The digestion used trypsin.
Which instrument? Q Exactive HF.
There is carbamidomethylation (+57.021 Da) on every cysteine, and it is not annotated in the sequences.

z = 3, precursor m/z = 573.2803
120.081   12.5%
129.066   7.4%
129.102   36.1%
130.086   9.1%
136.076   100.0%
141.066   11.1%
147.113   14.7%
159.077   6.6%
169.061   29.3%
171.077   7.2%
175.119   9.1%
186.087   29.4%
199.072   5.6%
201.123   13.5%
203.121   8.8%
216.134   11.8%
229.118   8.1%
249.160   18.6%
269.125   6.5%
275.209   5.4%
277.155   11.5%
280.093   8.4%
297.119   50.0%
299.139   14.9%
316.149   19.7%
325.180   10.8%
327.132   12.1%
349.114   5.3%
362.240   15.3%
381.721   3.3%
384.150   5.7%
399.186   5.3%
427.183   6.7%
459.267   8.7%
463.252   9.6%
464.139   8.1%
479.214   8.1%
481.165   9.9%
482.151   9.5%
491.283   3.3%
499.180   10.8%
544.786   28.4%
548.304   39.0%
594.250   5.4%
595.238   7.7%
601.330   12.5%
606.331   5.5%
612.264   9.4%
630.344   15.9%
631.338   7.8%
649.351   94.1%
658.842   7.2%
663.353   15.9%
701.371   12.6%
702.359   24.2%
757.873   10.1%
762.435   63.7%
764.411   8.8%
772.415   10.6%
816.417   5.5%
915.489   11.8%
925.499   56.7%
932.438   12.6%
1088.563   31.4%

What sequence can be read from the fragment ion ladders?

The precursor has m/z 573.2803 and charge 3+, which gives a neutral mass of 1716.819 Da.

The y series goes from the C-terminus, and its starting value is water plus a proton (19.018):
y1 147.113: +128.095 = K
y2 275.209: +128.096 = K
y3 362.240: +87.031 = S
y4 491.283: +129.043 = E
y5 548.304: +57.021 = G
y6 649.351: +101.047 = T
y7 762.435: +113.084 = L/I
y8 925.499: +163.064 = Y
y9 1088.563: +163.064 = Y
MH+ minus the last y ion: 629.26 = a stretch that the mass alone does not identify

Result: <gap 629.26>YYLTGESKK, incomplete where a mass is shown. L = Leu or Ile.

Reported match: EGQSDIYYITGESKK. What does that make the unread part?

629.26 Da is EGQSDI, whose residues add up to 629.266.
Its calculated mass is 1716.821 Da, and the precursor gives 1716.819.

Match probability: 0.99
Fragment assignments: 129.102 -> y1-H2O, 130.086 -> y1-NH3, 136.076 -> Y immonium, 147.113 -> y1, 159.077 -> a2, 169.061 -> b2-H2O, 186.087 -> GQ internal, 201.123 -> DI-CO internal, 216.134 -> SK internal, 229.118 -> DI internal, 249.160 -> IY-CO internal, 275.209 -> y2, 277.155 -> IY internal, 297.119 -> b3-H2O, 299.139 -> YY-CO internal, 316.149 -> SDI internal, 325.180 -> y6(2+), 327.132 -> YY internal, 362.240 -> y3, 381.721 -> y7(2+), 384.150 -> b4-H2O, 463.252 -> y8(2+), 479.214 -> SDIY internal, 491.283 -> y4, 499.180 -> b5-H2O, 544.786 -> y9(2+), 548.304 -> y5, 601.330 -> y10(2+), 612.264 -> b6-H2O, 631.338 -> y6-H2O, 649.351 -> y6, 658.842 -> y11(2+), 702.359 -> y12(2+), 757.873 -> y13-NH3(2+), 762.435 -> y7, 925.499 -> y8, 1088.563 -> y9